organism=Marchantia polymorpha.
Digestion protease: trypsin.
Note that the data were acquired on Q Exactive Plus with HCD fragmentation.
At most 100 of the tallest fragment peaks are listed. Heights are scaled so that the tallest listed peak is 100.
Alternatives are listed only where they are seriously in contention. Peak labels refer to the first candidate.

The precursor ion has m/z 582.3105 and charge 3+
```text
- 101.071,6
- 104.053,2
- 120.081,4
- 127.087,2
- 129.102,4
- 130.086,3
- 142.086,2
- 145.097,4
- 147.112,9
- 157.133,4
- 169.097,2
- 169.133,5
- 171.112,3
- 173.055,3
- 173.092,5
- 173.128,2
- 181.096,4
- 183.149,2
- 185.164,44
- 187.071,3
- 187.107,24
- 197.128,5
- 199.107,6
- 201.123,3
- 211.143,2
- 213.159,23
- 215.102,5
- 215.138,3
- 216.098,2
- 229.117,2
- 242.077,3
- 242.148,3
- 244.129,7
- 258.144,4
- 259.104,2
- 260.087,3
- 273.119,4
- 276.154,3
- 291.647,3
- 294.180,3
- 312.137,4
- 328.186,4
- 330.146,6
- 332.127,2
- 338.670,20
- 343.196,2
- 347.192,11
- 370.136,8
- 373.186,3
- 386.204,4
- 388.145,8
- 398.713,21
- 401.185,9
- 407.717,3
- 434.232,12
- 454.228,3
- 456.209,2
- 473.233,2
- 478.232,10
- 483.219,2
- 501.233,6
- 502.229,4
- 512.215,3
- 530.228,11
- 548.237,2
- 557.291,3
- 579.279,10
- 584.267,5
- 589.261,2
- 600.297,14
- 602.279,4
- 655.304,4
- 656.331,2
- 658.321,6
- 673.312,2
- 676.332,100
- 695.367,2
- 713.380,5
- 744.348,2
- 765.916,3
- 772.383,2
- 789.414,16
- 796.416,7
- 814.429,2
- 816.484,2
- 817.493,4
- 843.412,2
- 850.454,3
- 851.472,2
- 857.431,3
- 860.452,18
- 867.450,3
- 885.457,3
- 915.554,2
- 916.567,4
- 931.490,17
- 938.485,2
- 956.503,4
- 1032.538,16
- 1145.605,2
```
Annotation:
147.112	y1 +K
276.154	y2 +E
347.192	y3 +A
478.232	y4 +M
579.279	y5 +T
676.332	y6 +P
338.670	y6(2+)
789.414	y7 +L
860.452	y8 +A
931.490	y9 +A
1032.538	y10 +T
213.159	b2 +VL
328.186	b3 +D
600.297	b6 +GSQ
713.380	b7 +I
814.429	b8 +T
956.503	b10 +AA
129.102	y1-H2O
130.086	y1-NH3
258.144	y2-H2O
658.321	y6-H2O
772.383	y7-NH3
386.204	y7-H2O(2+)
454.228	b5-H2O
695.367	b7-H2O
796.416	b8-H2O
867.450	b9-H2O
938.485	b10-H2O
185.164	a2
145.097	internal TA-CO
171.112	internal PT-CO
173.055	internal DG
173.092	internal TA
181.096	internal PT-H2O
183.149	internal LP-CO
197.128	internal IT-H2O
199.107	internal PT
201.123	internal LD-CO
211.143	internal LP
215.138	internal IT
216.098	internal SQ
229.117	internal LD
242.077	internal DGS-H2O
242.148	internal QI
244.129	internal TAA
260.087	internal DGS
273.119	internal GSQ
312.137	internal PTM-H2O
330.146	internal PTM
332.127	internal MAE
343.196	internal QIT
388.145	internal DGSQ
401.185	internal PTMA
530.228	internal PTMAE
101.071	imm(Q)
104.053	imm(M)
Top hit: VLDGSQITAALPTMAEK
Confidence: confident
Precursor mass error: +1.1 ppm
Bonds covered: 13 of 16
Source protein: EF-hand domain-containing protein (AXG93_2953s1030, A0A176WMY0)
Protein's organism: Marchantia polymorpha
Neutral mass: 1743.910 Da
Order not shown by the fragments: V1-L2, G4-Q6